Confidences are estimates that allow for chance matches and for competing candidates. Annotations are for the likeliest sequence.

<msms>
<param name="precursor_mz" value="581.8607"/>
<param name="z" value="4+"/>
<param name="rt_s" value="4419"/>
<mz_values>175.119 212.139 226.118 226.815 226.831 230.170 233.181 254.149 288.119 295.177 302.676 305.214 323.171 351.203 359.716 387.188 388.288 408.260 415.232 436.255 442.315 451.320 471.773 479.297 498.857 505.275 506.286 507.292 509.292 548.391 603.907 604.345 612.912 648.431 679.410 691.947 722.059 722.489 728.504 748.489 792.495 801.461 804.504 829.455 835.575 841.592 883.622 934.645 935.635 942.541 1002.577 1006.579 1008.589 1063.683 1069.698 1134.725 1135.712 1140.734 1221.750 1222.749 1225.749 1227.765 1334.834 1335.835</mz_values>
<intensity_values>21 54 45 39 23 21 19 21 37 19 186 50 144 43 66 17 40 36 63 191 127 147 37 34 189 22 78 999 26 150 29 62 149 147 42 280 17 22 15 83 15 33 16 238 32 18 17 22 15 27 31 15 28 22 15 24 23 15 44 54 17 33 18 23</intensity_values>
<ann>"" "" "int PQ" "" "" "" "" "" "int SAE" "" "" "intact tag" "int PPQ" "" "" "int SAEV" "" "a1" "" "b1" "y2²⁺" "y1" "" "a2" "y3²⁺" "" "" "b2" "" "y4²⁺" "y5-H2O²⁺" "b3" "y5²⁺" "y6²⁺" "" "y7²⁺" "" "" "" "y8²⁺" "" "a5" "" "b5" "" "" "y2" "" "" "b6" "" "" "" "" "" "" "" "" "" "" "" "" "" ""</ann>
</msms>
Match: (tmtpro)-MAPPQISAEVLK(tmtpro)K(tmtpro) (confidence 99%)
Mods: a TMTpro tag on the N-terminus, a TMTpro tag on K12 and a TMTpro tag on K13
Formula: C87[13C]21H185N19[15N]6O27S
Monoisotopic mass: 2323.4119 Da
Error: +0.8 ppm
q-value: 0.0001

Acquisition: The proteins were cleaved with trypsin. Tandem mass spectra were obtained on Orbitrap Fusion Lumos.